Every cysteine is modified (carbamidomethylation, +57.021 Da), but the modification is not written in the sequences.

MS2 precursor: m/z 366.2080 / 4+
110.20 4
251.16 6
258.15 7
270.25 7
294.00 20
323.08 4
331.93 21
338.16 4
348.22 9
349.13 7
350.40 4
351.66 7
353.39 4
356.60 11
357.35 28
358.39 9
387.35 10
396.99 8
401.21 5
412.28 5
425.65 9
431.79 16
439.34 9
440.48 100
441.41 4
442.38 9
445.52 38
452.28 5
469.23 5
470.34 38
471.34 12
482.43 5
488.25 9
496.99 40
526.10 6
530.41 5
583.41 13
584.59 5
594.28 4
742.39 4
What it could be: not identified
Neutral mass: 1460.803 Da

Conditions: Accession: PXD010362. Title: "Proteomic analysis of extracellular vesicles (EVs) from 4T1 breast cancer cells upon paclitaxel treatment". This sample is of Mus musculus origin. The study asks how chemotherapy changes the protein cargo of extracellular vesicles released by mouse 4T1 breast cancer cells. Cells were treated for 72 h with paclitaxel or its vehicle, cremophor, and EVs were isolated by ultracentrifugation for proteomics. Two acquisition batches each hold paired paclitaxel and vehicle samples. Instrument of acquisition: LTQ Orbitrap Elite. Fragments were measured at unit resolution, so match them within 0.5 m/z.